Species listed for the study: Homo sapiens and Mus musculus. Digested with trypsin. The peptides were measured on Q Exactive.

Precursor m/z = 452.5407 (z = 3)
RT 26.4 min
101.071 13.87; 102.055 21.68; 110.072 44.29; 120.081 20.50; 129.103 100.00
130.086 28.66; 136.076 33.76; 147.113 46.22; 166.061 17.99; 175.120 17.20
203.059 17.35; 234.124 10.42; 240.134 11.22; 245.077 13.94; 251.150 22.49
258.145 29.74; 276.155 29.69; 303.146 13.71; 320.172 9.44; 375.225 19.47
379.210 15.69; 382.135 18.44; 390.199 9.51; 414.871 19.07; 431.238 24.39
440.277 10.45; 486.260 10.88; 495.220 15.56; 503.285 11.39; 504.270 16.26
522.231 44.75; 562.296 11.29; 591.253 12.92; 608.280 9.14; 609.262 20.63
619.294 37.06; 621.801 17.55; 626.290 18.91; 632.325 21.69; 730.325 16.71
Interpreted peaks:
* 147.113 = y1 +K
* 276.155 = y2 +E
* 375.225 = y3 +V
* 504.270 = y4 +E
* 619.294 = y5 +D
* 320.172 = b2 +YR
* 522.231 = b4 +SD
* 609.262 = b5 +S
* 129.103 = y1-H2O
* 130.086 = y1-NH3
* 258.145 = y2-H2O
* 486.260 = y4-H2O
* 730.325 = y6-NH3
* 303.146 = b2-NH3
* 591.253 = b5-H2O
* 379.210 = a3
* 245.077 = int(DE)
* 101.071 = Imm-Q
* 102.055 = Imm-E
* 136.076 = Imm-Y
Peptide: YRSDSQDEVEK
Match confidence: 99%
PTMs: none; Monoisotopic mass: 1354.6001 Da; Error: +0.1 ppm; Share of listed intensity explained: 61%; Bonds covered: 8 of 10; Protein match: Mitochondrial fission regulator 1 (MTFR1, Q15390); Protein positions: 286-296; Protein's organism: Homo sapiens; Observed mass: 1354.600 Da
Probably co-isolated: IHEDTKEINEK [z=3] - b2 251.150, y3 390.199, b4 495.220, y4 503.285, y5 632.325